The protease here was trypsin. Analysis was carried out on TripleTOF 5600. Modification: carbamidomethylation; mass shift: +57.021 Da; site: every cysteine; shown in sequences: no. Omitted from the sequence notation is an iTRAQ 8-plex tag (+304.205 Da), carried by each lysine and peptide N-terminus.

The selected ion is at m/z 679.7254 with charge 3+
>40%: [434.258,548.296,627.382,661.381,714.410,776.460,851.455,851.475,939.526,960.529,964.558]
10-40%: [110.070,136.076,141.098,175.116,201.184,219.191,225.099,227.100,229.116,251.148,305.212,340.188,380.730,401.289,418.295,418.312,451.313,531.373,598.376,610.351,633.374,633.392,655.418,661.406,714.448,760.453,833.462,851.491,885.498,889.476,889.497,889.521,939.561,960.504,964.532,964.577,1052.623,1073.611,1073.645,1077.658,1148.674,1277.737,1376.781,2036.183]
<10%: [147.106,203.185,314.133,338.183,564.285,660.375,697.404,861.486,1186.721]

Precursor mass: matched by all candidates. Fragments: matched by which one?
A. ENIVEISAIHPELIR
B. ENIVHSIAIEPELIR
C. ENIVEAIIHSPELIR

Candidate C. The b and y ions that match come to 11 for A, 9 for B and 18 for C.

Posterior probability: 0.99
Explained peaks: 110.07 is imm H, 175.12 is y1, 225.10 is int(HS), 227.10 is int(PE), 229.12 is int(VE), 251.15 is int(IH), 305.21 is tag ion, 314.13 is int(SPE), 338.18 is int(IHS), 340.19 is int(PEL), 401.29 is y3, 434.26 is b1, 548.30 is b2, 610.35 is y5-NH3, 627.38 is y5, 633.39 is a3, 661.38 is b3, 714.41 is y6, 760.45 is b4, 833.46 is y7-H2O, 851.48 is y7, 889.50 is b5, 960.53 is b6, 964.56 is y8, 1073.61 is b7, 1077.66 is y9, 1148.67 is y10, 1186.72 is b8, 1277.74 is y11, 1376.78 is y12